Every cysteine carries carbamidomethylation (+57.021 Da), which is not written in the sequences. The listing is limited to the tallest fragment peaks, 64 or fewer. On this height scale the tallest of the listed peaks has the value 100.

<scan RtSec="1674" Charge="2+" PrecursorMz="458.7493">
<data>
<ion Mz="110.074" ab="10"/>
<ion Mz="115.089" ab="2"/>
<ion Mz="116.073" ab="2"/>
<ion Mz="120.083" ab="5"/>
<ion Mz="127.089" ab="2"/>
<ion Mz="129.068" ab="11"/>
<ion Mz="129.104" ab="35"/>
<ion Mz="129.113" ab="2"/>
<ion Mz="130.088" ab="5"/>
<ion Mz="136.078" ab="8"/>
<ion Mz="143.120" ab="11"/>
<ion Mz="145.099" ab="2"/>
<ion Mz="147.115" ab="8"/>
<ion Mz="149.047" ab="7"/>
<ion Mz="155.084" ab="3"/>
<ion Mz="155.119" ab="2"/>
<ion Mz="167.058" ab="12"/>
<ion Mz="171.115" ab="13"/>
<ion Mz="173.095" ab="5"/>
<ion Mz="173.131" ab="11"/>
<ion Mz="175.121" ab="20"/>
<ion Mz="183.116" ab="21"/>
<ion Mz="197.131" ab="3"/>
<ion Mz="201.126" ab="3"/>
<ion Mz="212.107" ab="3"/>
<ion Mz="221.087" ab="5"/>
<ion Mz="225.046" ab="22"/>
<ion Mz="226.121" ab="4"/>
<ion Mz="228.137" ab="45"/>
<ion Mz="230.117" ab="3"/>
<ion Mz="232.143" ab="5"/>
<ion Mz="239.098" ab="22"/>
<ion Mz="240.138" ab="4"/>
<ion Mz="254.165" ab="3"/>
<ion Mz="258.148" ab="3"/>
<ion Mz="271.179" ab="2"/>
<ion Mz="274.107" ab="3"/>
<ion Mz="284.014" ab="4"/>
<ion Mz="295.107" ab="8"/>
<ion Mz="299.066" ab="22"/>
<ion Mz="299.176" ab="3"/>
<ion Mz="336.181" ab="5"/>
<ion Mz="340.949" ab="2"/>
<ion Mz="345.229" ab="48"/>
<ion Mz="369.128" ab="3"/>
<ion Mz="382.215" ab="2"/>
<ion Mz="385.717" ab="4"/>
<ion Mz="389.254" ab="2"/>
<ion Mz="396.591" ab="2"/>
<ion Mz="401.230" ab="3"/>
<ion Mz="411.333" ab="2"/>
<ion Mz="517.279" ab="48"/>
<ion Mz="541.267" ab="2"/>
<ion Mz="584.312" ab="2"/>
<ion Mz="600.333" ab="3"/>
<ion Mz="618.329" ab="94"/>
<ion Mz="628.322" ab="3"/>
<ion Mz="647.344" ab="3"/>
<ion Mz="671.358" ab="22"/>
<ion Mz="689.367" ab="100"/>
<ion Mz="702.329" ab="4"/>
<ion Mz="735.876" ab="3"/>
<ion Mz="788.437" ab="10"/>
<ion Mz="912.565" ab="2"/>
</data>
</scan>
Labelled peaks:
y1 +R	175.121
y2 +G	232.143
y3 +I	345.229
y5 +GD	517.279
y6 +T	618.329
y7 +A	689.367
y8 +V	788.437
b2 +GA	129.068
b3 +V	228.137
b4 +A	299.176
y7-H2O	671.358
y7-H2O 2+	336.181
y8-H2O 2+	385.717
b5-H2O	382.215
a4	271.179
AV-CO internal	143.120
AT-CO internal	145.099
AT-H2O internal	155.084
AV internal	171.115
AT internal	173.095
ATG-H2O internal	212.107
ATG internal	230.117
TGD internal	274.107
Candidates:
- GAVATGDIGR - near certain
Modifications: none | Precursor error: +7.3 ppm | Matched intensity: 63% | Cleavages seen: 7 of 9 | Neutral mass: 915.484 Da | Residues the ladder does not order: G1-A2, G6-D7

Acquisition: Species: Homo sapiens. Fragmentation type: HCD.